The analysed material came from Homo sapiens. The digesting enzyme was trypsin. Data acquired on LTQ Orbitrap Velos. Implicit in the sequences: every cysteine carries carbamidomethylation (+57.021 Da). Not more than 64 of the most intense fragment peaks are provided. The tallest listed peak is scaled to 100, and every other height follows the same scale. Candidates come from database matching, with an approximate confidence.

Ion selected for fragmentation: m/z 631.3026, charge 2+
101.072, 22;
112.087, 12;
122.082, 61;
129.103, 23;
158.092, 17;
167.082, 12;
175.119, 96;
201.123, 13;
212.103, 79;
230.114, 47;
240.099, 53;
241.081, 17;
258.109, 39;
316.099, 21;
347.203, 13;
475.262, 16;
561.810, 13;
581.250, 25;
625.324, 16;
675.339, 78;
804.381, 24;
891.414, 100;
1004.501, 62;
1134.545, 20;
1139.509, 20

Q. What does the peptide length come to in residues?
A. Residues: 11.

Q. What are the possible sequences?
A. QELSEAEQATR, very strong, 99%

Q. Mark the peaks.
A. a1 at 101.072 | imm R-NH3 at 112.087 | y1-NH3 at 158.092 | y1 at 175.119 | internal LS at 201.123 | a2 at 230.114 | b2-H2O at 240.099 | b2-NH3 at 241.081 | b2 at 258.109 | y3 at 347.203 | y4 at 475.262 | y6 at 675.339 | y7 at 804.381 | y8 at 891.414 | y9 at 1004.501